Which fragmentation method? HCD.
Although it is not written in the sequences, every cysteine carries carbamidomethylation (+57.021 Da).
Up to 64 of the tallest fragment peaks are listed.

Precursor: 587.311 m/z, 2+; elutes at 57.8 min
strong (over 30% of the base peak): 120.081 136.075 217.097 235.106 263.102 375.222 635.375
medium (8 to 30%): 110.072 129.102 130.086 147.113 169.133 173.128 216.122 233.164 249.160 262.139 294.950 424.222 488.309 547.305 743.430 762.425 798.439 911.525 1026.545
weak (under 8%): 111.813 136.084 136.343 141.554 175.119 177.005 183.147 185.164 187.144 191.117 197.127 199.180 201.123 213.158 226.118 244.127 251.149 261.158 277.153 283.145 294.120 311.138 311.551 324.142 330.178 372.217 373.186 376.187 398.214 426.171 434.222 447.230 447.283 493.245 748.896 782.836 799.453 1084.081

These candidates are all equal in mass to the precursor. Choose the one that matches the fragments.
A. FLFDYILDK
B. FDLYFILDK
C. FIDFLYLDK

Result: B, FDLYFILDK. The b and y ions that match come to 6 for A, 10 for B and 7 for C.

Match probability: 99%
Peak assignments: y1+ 147.11 | y2+ 262.14 | y3+ 375.22 | y4+ 488.31 | y5+ 635.38 | y6+ 798.44 | y7+ 911.53 | y8+ 1026.55 | b2+ 263.10 | b3+ 376.19 | y1-H2O+ 129.10 | y1-NH3+ 130.09 | y2-H2O+ 244.13 | a2+ 235.11 | int(FI-CO) 233.16 | int(LY-CO) 249.16 | int(FI) 261.16 | int(LY) 277.15 | int(YF-CO) 283.15 | int(YF) 311.14 | int(LYF) 424.22 | Imm-F 120.08 | Imm-Y 136.08